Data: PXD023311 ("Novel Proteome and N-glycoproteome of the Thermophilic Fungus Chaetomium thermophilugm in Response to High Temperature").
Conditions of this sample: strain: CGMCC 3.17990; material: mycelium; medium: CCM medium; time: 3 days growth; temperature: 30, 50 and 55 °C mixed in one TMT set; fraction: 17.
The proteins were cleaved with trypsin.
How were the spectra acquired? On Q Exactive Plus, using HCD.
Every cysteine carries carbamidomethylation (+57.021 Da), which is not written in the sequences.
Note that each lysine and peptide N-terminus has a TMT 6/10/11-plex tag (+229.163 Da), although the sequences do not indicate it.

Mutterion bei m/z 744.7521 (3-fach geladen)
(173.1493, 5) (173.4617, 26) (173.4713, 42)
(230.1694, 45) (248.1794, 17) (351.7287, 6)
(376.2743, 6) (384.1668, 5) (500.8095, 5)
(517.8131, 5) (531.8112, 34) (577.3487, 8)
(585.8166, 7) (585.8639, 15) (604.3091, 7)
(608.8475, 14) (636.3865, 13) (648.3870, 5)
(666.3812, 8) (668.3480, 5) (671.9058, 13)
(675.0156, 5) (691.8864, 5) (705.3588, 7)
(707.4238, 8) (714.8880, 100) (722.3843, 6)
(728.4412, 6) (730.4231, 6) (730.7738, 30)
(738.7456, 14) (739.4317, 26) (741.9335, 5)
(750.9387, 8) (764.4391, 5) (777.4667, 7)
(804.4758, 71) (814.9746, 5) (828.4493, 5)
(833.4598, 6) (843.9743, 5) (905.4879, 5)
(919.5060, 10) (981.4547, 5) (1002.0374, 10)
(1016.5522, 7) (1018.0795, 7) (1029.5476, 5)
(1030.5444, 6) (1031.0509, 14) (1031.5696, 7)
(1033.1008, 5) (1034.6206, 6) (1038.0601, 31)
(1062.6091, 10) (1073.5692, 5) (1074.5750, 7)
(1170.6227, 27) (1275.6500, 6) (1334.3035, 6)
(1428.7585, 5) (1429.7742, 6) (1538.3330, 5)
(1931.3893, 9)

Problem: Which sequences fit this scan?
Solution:
  SGTETKPGPN(+0.98)GVASNK [99%]

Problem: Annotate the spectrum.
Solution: 376.2743 y1; 577.3487 y3; 648.3870 y4; 804.4758 y6; 919.5060 y7; 1016.5522 y8; 1073.5692 y9; 1170.6227 y10; 585.8166 y10++; 764.4391 y11++; 814.9746 y12++; 604.3091 b4; 705.3588 b5; 1062.6091 b6; 531.8112 b6++; 608.8475 b8++; 1428.7585 b10; 714.8880 b10++; 828.4493 b13++; 730.4231 y5-NH3; 1034.6206 a6; 738.7456 precursor-H2O+++; 230.1694 tag ion; 1429.7742 b10 iso1

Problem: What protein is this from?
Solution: RAD52 homolog (CTHT_0062790, G0SE80, Chaetomium thermophilum), residues 459 to 474.